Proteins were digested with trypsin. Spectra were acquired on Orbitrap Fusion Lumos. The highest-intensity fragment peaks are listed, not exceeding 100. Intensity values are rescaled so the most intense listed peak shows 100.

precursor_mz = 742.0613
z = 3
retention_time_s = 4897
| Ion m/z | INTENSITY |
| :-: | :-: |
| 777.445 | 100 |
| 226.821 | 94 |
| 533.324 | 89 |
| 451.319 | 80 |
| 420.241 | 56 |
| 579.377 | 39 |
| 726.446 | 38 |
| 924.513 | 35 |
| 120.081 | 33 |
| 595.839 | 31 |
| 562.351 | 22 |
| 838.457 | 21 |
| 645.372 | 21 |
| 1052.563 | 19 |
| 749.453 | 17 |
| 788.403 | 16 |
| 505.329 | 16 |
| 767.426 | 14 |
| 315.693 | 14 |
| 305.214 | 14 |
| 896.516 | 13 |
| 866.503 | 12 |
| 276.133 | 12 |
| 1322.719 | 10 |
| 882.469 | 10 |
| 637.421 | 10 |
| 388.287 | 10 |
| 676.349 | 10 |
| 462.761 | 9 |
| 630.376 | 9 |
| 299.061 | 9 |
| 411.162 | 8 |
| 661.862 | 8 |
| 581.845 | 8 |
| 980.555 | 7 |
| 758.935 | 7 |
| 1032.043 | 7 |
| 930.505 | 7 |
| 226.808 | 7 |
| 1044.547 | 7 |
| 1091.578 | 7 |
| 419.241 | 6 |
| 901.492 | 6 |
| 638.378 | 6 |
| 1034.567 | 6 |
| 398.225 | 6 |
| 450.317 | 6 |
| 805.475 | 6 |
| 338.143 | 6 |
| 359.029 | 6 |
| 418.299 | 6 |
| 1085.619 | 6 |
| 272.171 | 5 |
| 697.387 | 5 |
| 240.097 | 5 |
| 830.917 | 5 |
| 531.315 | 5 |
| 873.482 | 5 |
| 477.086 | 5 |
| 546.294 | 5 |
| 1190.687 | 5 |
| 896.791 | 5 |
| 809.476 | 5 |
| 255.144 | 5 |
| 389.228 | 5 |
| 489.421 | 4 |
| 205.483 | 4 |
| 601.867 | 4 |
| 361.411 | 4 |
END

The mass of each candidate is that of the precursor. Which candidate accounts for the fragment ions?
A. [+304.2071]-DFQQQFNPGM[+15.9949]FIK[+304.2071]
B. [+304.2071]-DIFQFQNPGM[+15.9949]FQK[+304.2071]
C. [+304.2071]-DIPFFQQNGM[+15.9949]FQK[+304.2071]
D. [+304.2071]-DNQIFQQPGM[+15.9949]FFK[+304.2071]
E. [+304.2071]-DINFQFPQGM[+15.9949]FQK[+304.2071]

C fits best.

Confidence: 0.99
Marked peaks: 451.319 y1, 579.377 y2, 726.446 y3, 873.482 y4, 930.505 y5, 1044.547 y6, 420.241 b1, 533.324 b2, 630.376 b3, 777.445 b4, 924.513 b5, 1052.563 b6, 562.351 y2-NH3, 866.503 y5-CH4SO, 1034.567 b6-H2O, 505.329 a2, 749.453 a4, 896.516 a5, 276.133 internal-FQ, 120.081 immonium F, 305.214 tag ion